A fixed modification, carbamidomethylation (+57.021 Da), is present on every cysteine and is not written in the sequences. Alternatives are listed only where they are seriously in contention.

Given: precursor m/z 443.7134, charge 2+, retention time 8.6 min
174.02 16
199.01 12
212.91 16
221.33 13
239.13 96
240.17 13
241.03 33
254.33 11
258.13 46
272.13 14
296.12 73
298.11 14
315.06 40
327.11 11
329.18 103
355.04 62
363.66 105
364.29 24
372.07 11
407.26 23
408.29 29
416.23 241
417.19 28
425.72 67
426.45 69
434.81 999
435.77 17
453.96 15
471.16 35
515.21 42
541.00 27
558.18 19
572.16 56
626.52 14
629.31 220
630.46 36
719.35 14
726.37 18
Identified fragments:
241.03 b(2)-NH3
272.13 y(2)
315.06 b(3)
329.18 y(3)
363.66 y(8)++
372.07 b(4)
416.23 y(4)
417.19 y(4) 13C
434.81 precursor-H2O++
471.16 b(5)
515.21 y(5)
558.18 b(6)
572.16 y(6)
629.31 y(7)
630.46 y(7) 13C
Best candidate: CPGGVSGPR (99%)
Theoretical neutral mass: 885.4127 Da
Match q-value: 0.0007
Measured neutral mass: 885.412 Da
Residues whose order the peaks leave open: P8-R9

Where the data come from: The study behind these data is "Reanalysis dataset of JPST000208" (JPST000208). The biological source of the sample is Homo sapiens. Experimental condition: material: cultured cells; health: colorectal cancer; mixed cell lines: SW480 (non-metastatic) and SW620 (metastatic). The enzyme used for digestion was trypsin. Measurements were performed with LTQ Orbitrap Velos as the instrument. Fragment masses are of low resolution, good to about 0.5 m/z.